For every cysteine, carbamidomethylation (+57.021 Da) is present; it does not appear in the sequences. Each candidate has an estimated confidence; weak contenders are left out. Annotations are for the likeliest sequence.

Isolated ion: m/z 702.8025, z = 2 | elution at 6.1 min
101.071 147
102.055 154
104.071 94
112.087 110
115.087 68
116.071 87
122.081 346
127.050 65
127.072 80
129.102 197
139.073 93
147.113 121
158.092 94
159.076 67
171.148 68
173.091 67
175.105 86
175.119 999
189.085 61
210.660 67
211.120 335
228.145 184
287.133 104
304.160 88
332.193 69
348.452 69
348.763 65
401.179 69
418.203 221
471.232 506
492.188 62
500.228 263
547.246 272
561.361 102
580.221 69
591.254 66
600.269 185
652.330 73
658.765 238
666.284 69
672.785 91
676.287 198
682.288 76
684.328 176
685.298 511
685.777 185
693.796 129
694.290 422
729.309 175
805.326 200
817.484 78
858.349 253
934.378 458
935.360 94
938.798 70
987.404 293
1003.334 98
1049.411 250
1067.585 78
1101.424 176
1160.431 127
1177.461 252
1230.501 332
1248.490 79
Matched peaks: {"y1 +R": 175.119, "y2 +E": 304.160, "y3 +N": 418.203, "y4 +E": 547.246, "y5 +E": 676.287, "y6 +E": 805.326, "y7 +E": 934.378, "y8 +D": 1049.411, "y9 +Q": 1177.461, "b2 +AR": 228.145, "b4 +QD": 471.232, "b5 +E": 600.269, "b6 +E": 729.309, "b7 +E": 858.349, "b8 +E": 987.404, "b9 +N": 1101.424, "b10 +E": 1230.501, "y1-NH3": 158.092, "y2-NH3": 287.133, "y3-NH3": 401.179, "y9-NH3": 1160.431, "y9-H2O++": 580.221, "y10-NH3++": 658.765, "b2-NH3": 211.120, "prec-H2O++": 693.796, "prec-NH3++": 694.290, "Imm-Q": 101.071, "Imm-E": 102.055, "Imm-R-NH3": 112.087}
ID: ARQDEEEENER
ID confidence: 99%
Error: -0.6 ppm; Bonds covered: 9 of 10; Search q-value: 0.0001; Neutral mass: 1403.590 Da; Order taken from the database: A1-R2

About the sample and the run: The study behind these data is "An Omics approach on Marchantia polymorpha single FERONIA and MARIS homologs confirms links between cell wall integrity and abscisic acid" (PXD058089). The sample comes from Marchantia polymorpha. The sample: run type: fraction series; material: thallus with rhizoids; pooled conditions: Tak-1, Tak-2, Mpfer-1, Mpmri-1; extract: strong cation exchange fractionation; fraction: SCX fraction 6. Peptides were produced with trypsin as the protease. For these measurements the instrument was Q Exactive Plus and fragmentation was done by HCD.